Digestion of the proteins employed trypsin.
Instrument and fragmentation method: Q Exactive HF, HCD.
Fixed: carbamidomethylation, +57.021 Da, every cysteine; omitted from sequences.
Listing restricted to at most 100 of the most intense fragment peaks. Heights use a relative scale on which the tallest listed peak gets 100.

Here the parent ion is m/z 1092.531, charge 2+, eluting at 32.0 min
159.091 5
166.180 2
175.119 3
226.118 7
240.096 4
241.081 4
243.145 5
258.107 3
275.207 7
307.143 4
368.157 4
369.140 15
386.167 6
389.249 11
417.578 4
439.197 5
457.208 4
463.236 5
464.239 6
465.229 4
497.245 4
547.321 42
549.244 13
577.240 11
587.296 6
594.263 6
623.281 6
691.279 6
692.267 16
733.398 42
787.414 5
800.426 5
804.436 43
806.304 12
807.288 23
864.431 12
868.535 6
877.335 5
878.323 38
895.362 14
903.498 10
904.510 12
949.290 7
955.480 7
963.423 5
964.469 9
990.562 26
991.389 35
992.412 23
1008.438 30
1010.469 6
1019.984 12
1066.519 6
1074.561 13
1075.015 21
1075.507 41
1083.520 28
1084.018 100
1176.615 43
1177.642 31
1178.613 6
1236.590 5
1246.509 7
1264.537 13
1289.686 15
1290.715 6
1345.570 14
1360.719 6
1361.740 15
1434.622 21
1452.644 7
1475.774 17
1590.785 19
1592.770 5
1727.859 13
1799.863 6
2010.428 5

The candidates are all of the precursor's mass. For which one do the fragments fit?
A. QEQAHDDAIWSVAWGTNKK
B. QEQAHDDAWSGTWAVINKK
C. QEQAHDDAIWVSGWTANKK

Answer: A
b and y ions matched to peaks: 19 for A, 13 for B and 16 for C.

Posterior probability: 0.99
Fragment assignments:
  275.207 y2 +KK
  389.249 y3 +N
  547.321 y5 +GT
  733.398 y6 +W
  804.436 y7 +A
  903.498 y8 +V
  1176.615 y10 +WS
  1289.686 y11 +I
  1360.719 y12 +A
  1475.774 y13 +D
  1590.785 y14 +D
  1727.859 y15 +H
  864.431 y15++
  258.107 b2 +QE
  386.167 b3 +Q
  457.208 b4 +A
  594.263 b5 +H
  895.362 b8 +DDA
  1008.438 b9 +I
  787.414 y7-NH3
  955.480 y17-NH3++
  1019.984 y18-NH3++
  240.096 b2-H2O
  241.081 b2-NH3
  368.157 b3-H2O
  369.140 b3-NH3
  439.197 b4-H2O
  577.240 b5-NH3
  691.279 b6-H2O
  692.267 b6-NH3
  806.304 b7-H2O
  807.288 b7-NH3
  877.335 b8-H2O
  878.323 b8-NH3
  1264.537 b11-NH3
  1434.622 b13-NH3
  1010.469 b18-H2O++
  1083.520 precursor-H2O++
  1084.018 precursor-NH3++
  243.145 NK internal
  159.091 imm. W
  904.510 y8 isotope